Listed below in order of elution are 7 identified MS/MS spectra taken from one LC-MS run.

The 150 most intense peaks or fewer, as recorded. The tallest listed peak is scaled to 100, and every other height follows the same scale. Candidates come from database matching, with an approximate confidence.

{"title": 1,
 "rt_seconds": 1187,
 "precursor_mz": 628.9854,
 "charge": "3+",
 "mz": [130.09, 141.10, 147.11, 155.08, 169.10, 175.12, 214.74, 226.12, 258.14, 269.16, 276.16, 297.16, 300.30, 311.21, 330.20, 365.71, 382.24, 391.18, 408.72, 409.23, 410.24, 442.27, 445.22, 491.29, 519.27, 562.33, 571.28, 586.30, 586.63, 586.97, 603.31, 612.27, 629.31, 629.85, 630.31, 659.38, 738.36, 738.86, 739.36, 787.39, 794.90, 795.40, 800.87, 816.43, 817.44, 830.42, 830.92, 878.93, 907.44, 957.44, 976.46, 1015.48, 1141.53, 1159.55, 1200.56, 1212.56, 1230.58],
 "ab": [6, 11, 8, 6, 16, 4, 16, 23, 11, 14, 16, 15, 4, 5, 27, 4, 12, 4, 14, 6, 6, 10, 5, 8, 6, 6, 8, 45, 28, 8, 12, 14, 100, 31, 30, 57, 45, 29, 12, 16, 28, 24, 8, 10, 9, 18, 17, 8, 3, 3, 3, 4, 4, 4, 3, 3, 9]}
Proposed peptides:
* AGPALGEGERKANDKDEK - firm, 99%
Mods: none | Explained intensity: 45% | Protein: Serrate RNA effector molecule homolog (Srrt, Q99MR6) | Protein positions: 291-308
Annotation: 586.30 y(16)^3, 738.36 y(13)^2, 738.86 y(13)^2 M+1, 794.90 y(14)^2, 586.63 y(16)^3 M+1, 795.40 y(14)^2 M+1, 226.12 b(3), 830.42 y(15)^2, 830.92 y(15)^2 M+1, 276.16 y(2), 297.16 b(4), 269.16 a(4), 382.24 a(5), 739.36 y(13)^2 M+2, 258.14 y(2)-H2O, 586.97 y(16)^3 M+2, 878.93 y(16)^2, 147.11 y(1), 519.27 y(4), 410.24 b(5), 130.09 y(1)-NH3, 391.18 y(3)

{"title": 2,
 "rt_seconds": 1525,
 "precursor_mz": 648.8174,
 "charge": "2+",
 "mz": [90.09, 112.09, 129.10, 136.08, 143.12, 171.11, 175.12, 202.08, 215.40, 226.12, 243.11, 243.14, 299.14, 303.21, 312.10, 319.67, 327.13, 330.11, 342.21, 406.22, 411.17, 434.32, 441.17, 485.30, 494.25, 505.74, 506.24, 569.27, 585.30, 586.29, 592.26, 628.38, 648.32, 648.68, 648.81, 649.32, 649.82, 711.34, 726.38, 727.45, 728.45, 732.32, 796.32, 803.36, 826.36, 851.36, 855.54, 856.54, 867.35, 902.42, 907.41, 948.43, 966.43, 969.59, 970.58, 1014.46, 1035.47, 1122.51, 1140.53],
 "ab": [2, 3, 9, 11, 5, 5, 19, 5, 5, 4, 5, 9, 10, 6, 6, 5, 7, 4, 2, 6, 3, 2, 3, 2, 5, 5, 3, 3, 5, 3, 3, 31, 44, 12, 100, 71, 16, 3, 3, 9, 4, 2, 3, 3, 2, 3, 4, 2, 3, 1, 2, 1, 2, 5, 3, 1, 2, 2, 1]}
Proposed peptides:
* SNIRDSSFQSR - firm, 99%
Mods: none | Explained intensity: 46% | Protein: DNA polymerase delta catalytic subunit (Pold1, P52431) | Protein positions: 427-437
Annotation: 648.81 precursor^2, 649.32 precursor^2 M+1, 175.12 y(1), 649.82 precursor^2 M+2, 202.08 b(2), 569.27 b(5)-NH3, 112.09 immonium R-NH3, 711.34 y(6), 586.29 b(5), 826.36 y(7), 907.41 b(8), 1122.51 b(10), 1035.47 b(9)

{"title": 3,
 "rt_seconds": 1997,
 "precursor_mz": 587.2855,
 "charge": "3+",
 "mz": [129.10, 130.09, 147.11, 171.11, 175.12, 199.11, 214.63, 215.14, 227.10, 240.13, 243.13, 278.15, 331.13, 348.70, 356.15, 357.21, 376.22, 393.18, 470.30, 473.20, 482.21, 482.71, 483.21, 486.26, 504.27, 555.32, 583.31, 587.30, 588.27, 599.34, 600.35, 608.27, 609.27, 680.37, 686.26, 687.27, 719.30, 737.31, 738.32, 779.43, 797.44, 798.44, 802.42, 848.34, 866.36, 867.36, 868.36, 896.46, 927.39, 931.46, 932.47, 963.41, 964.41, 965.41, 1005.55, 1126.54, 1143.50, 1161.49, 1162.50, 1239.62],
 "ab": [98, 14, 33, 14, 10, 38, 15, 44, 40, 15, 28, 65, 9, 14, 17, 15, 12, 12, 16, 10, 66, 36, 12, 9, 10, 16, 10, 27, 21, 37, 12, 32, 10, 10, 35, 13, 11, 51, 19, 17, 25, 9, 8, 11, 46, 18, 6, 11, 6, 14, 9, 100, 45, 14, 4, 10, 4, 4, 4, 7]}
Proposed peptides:
* LEKVEPTPEESQDMK - firm, 99%
Mods: none | Explained intensity: 84% | Protein: POU domain, class 5, transcription factor 1 (Pou5f1, P20263) | Protein positions: 119-133
Annotation: 963.41 y(8), 129.10 y(1)-H2O, 482.21 y(8)^2, 278.15 y(2), 737.31 y(6), 866.36 y(7), 964.41 y(8) M+1, 215.14 a(2), 227.10 int EP, 199.11 int PT, 599.34 b(5), 482.71 y(8)^2 M+1, 686.26 int PEESQD, 147.11 y(1), 608.27 y(5), 243.13 b(2), 797.44 b(7), 738.32 y(6) M+1, 867.36 y(7) M+1, 356.15 int PEE, 779.43 b(7)-H2O, 470.30 b(4), 357.21 int EKV, 171.11 int PT-CO, 348.70 b(6)^2, 965.41 y(8) M+2, 130.09 y(1)-NH3, 687.27 int PEESQD M+1, 393.18 y(3), 600.35 b(5) M+1, 483.21 y(8)^2 M+2, 848.34 y(7)-H2O, 719.30 y(6)-H2O, 609.27 y(5) M+1, 473.20 y(8)-H2O^2, 486.26 int EKVE, 798.44 b(7) M+1, 331.13 int SQD, 1239.62 b(11), 868.36 y(7) M+2, 1143.50 y(10)-H2O

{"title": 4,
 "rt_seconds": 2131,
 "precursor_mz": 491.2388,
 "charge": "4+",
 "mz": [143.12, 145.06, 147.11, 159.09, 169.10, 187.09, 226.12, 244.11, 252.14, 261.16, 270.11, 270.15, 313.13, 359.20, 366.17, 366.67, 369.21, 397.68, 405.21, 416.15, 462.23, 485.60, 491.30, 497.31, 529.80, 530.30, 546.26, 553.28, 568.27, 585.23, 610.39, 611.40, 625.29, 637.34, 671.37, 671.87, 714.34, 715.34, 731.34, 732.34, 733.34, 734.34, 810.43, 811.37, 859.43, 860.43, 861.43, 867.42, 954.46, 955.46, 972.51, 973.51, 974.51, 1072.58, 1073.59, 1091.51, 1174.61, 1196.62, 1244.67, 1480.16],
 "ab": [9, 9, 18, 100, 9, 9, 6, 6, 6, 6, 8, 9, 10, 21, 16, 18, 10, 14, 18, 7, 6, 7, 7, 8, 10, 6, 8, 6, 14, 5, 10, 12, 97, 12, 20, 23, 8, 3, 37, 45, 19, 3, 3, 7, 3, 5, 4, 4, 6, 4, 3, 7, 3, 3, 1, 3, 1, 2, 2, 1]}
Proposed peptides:
* GSGTNGIGNIHSGAWGHPSR - good, 90%
Mods: none | Explained intensity: 21% | Protein: Trinucleotide repeat-containing gene 6C protein (Tnrc6c, Q3UHC0) | Protein positions: 314-333
Annotation: 159.09 immonium W, 359.20 y(3), 145.06 b(2), 546.26 y(10)^2, 553.28 y(5), 954.46 y(9), 955.46 y(9) M+1, 867.42 y(8), 1091.51 y(10)
Further peaks fit a co-eluting peptide: DGWGYGSNK [z=2] - 147.11 y(1), 261.16 y(2), 405.21 y(4), 416.15 b(4), 568.27 y(5), 625.29 y(6), 811.37 y(7)

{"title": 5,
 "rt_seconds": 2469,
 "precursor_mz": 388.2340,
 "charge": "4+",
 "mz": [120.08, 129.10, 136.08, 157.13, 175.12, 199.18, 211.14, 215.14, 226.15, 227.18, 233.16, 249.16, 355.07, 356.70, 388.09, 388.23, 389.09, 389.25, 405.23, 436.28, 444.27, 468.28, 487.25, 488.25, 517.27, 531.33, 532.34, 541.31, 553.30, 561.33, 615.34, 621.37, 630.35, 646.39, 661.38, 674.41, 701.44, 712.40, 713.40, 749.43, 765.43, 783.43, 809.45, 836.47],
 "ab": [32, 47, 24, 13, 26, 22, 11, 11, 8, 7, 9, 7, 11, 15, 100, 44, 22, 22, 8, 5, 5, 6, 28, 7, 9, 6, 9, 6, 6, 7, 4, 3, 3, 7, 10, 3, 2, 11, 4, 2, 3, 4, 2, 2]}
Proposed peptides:
* AKPLMLIAPKPQDK - good, 90%
Mods: none | Explained intensity: 23% | Protein: Activity-dependent neuroprotector homeobox protein (Adnp, Q9Z103) | Protein positions: 265-278
Annotation: 129.10 y(1)-H2O, 487.25 y(4), 356.70 y(6)^2, 712.40 y(6), 532.34 b(10)^2, 488.25 y(4) M+1, 541.31 b(5), 783.43 y(7), 615.34 y(5), 713.40 y(6) M+1, 765.43 y(7)-H2O

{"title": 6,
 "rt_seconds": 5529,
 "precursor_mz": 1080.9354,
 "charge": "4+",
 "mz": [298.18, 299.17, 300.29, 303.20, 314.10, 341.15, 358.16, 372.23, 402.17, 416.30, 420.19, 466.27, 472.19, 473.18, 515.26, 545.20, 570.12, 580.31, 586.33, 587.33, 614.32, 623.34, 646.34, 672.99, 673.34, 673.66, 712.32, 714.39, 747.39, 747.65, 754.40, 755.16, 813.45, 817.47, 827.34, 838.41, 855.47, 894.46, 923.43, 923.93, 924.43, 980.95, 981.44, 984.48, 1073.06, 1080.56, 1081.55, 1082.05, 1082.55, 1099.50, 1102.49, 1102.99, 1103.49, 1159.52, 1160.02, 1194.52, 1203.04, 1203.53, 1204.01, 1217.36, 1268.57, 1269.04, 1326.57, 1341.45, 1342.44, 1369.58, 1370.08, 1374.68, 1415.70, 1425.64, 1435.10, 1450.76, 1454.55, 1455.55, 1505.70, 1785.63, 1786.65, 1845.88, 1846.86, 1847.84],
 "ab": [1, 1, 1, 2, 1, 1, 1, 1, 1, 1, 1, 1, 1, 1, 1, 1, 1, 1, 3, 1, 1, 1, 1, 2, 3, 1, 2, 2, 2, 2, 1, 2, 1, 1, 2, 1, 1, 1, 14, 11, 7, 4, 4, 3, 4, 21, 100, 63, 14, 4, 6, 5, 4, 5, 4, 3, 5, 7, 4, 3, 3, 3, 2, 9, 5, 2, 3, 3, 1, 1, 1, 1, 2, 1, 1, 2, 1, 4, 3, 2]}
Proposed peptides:
* WEGGDSNSDDYDLESDMSNGWDPNEMFKFNEENYGVK - good, 90%
Mods: none | Explained intensity: 29% | Protein: Ataxin-2-like protein (Atxn2l, Q7TQH0) | Protein positions: 229-265
Annotation: 923.43 y(15)^2, 923.93 y(15)^2 M+1, 1341.45 b(12), 924.43 y(15)^2 M+2, 1102.49 y(18)^2, 1102.99 y(18)^2 M+1, 1159.52 y(19)^2, 1203.04 y(20)^2, 980.95 y(16)^2, 1103.49 y(18)^2 M+2, 1845.88 y(15), 1160.02 y(19)^2 M+1, 1099.50 y(9), 1194.52 y(20)-NH3^2, 1370.08 y(23)^2 M+1, 1268.57 y(21)^2, 1374.68 y(11), 1369.58 y(23)^2, 1454.55 b(13), 1785.63 b(16), 303.20 y(3), 1455.55 b(13) M+1, 1505.70 y(12), 1786.65 b(16) M+1, 545.20 b(5), 838.41 y(7), 466.27 y(4), 358.16 int DLE, 341.15 int PNE, 614.32 y(10)^2, 580.31 y(5), 472.19 int PNEM, 473.18 int NGWD

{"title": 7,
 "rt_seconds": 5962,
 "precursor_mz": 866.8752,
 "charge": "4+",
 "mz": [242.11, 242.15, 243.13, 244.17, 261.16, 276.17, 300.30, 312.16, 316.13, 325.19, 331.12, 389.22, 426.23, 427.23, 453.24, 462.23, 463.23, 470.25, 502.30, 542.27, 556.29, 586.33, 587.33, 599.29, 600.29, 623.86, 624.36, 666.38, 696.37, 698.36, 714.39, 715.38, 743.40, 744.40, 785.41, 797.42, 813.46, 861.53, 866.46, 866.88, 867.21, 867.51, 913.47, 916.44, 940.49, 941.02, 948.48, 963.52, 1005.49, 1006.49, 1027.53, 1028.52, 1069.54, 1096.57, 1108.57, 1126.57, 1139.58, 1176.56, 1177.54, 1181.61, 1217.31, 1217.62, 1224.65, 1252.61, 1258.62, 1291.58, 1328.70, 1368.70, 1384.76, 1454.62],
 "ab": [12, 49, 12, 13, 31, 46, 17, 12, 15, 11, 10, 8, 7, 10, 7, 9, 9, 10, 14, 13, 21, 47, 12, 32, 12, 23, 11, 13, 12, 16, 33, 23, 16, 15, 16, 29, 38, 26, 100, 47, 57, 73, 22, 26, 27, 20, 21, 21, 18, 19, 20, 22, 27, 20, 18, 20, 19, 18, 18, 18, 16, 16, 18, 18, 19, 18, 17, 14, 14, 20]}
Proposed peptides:
* LQIDPVMVETMEMSQDYYDMESMVHADTR - good, 90%
Mods: none | Explained intensity: 25% | Protein: Zinc finger CCCH domain-containing protein 14 (Zc3h14, Q8BJ05) | Protein positions: 437-465
Annotation: 242.15 b(2), 866.88 precursor^4, 276.17 y(2), 599.29 y(5), 797.42 b(7), 916.44 y(8), 1126.57 b(10), 1454.62 y(12), 1108.57 b(10)-H2O, 698.36 y(6), 666.38 b(6), 600.29 y(5) M+1, 312.16 int DPV, 470.25 b(4), 331.12 int SQD, 462.23 y(4), 453.24 b(4)-NH3

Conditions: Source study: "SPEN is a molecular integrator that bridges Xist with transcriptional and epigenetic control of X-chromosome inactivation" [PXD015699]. Sampled organism(s): Mus musculus. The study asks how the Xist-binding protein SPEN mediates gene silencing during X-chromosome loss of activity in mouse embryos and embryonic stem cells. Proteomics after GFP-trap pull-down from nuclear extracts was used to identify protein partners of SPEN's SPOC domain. Digestion of the proteins employed trypsin. These are HCD spectra acquired on Q Exactive HF-X.